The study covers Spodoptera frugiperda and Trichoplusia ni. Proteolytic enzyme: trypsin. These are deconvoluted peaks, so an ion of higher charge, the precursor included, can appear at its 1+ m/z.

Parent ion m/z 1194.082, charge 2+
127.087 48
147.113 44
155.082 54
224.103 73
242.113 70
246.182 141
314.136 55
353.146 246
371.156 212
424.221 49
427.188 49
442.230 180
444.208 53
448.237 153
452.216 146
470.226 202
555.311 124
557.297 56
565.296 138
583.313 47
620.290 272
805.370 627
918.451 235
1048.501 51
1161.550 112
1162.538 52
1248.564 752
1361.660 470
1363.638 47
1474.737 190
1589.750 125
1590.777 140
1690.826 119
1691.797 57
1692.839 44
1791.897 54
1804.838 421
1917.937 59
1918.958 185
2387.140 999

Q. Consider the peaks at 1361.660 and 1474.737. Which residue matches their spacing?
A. The gap amounts to 113.077; the matching residue is leucine or isoleucine (L/I) at residue mass 113.084.

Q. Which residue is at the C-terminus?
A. K = lysine.

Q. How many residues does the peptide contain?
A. Length: 23 residues.

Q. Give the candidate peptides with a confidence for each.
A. GPSEVINTDIISNEIGQGDSDVK, very strong, 99%

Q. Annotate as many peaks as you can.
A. a2 127.087, y1 147.113, b2 155.082, b3-H2O 224.103, b3 242.113, y2 246.182, int(PSE) 314.136, b4-H2O 353.146, b4 371.156, a5 442.230, int(INTD) 444.208, y4 448.237, b5-H2O 452.216, b5 470.226, a6 555.311, b6-H2O 565.296, b6 583.313, y6 620.290, y8 805.370, y9 918.451, y11 1161.550, y12 1248.564, y13 1361.660, y14 1474.737, y15 1589.750, y16 1690.826, y17 1804.838, y18 1917.937

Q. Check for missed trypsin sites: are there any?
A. No.

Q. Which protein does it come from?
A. Protein arginine N-methyltransferase (LOC113492573, A0A7E5VC63, Trichoplusia ni), residues 335 to 357.